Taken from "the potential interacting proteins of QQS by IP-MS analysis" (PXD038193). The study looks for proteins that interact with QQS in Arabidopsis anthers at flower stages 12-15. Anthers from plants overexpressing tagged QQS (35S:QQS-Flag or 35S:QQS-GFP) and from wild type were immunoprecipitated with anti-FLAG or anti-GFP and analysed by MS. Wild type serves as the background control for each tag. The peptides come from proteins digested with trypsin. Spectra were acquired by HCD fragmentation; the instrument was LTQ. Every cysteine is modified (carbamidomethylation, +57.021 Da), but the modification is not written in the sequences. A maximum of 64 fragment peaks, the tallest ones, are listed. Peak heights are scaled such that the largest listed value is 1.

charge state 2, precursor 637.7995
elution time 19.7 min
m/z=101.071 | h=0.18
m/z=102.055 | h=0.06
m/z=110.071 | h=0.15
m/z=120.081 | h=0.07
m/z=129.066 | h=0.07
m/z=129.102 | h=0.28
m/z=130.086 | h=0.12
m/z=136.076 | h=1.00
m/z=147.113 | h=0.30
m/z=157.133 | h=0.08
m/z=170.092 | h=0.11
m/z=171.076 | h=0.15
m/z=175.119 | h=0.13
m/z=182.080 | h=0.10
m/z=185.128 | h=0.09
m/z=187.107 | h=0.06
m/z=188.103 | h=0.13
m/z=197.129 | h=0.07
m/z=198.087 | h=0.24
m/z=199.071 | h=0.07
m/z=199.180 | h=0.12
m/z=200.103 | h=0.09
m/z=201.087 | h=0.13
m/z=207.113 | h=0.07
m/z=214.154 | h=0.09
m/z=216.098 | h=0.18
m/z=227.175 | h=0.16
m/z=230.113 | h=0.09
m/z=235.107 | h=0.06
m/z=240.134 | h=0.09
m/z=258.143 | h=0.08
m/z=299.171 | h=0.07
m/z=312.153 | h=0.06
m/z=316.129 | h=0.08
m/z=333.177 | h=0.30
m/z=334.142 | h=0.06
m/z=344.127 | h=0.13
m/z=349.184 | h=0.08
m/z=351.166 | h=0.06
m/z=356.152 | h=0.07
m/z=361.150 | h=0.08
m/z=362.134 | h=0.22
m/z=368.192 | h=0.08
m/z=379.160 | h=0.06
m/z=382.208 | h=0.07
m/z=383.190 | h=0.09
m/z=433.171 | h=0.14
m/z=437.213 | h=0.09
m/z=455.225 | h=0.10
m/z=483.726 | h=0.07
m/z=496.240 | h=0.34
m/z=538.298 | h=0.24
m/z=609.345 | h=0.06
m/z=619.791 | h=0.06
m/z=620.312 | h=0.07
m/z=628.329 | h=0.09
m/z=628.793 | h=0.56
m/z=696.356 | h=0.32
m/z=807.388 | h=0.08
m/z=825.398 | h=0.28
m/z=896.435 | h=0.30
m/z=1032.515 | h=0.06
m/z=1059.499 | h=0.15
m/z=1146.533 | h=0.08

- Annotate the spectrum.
  * 101.071 = a(1)
* 102.055 = imm. E
* 129.102 = y(1)-H2O
* 130.086 = y(1)-NH3
* 136.076 = imm. Y
* 147.113 = y(1)
* 188.103 = a(2)
* 198.087 = b(2)-H2O
* 199.071 = b(2)-NH3
* 201.087 = internal AE
* 207.113 = internal YA-CO
* 216.098 = b(2)
* 235.107 = internal YA
* 258.143 = y(2)-H2O
* 333.177 = y(3)
* 351.166 = a(3)
* 361.150 = b(3)-H2O
* 362.134 = b(3)-NH3
* 379.160 = b(3)
* 433.171 = b(4)-NH3
* 496.240 = y(4)
* 628.793 = prec-H2O++
* 696.356 = y(6)
* 807.388 = y(7)-H2O
* 825.398 = y(7)
* 896.435 = y(8)
* 1059.499 = y(9)
* 1146.533 = y(10)

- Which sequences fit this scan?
  QSYAESIYGEK (confidence 99%)

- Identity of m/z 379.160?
  Ion: b(3). m/z: 379.160. Corresponds to the first 3 residues (QSY), charge 1+.